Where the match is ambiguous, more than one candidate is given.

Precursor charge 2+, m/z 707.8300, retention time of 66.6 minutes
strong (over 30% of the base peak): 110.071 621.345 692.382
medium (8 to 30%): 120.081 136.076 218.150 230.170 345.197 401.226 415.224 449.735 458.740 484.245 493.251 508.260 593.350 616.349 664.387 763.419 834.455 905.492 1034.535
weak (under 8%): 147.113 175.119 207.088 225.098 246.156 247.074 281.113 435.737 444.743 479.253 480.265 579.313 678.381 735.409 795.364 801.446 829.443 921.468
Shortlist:
1. [TMT6plex]-DYLAHSSMDF (99%)
Molecular formula: C60[13C]4H92N13[15N]O20S
Monoisotopic mass: 1413.6438 Da
Error: +1.2 ppm
Intensity explained: 73%
Backbone bonds with an ion: 7 of 9
Taxon: Homo sapiens
Neutral mass: 1413.645 Da
Peak identities:
  110.071 immonium H
  120.081 immonium F
  136.076 immonium Y
  207.088 int. HS-H2O
  225.098 int. HS
  230.170 whole tag
  247.074 int. MD
  281.113 y2
  345.197 b1
  415.224 b5++
  449.735 b6-H2O++
  458.740 b6++
  480.265 a2
  493.251 b7-H2O++
  508.260 b2
  593.350 a3
  621.345 b3
  664.387 a4
  692.382 b4
  801.446 a5
  829.443 b5

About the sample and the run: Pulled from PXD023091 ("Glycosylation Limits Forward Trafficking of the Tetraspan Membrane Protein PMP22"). This one is from Homo sapiens. Protein digestion was performed with trypsin. The method of fragmentation was HCD.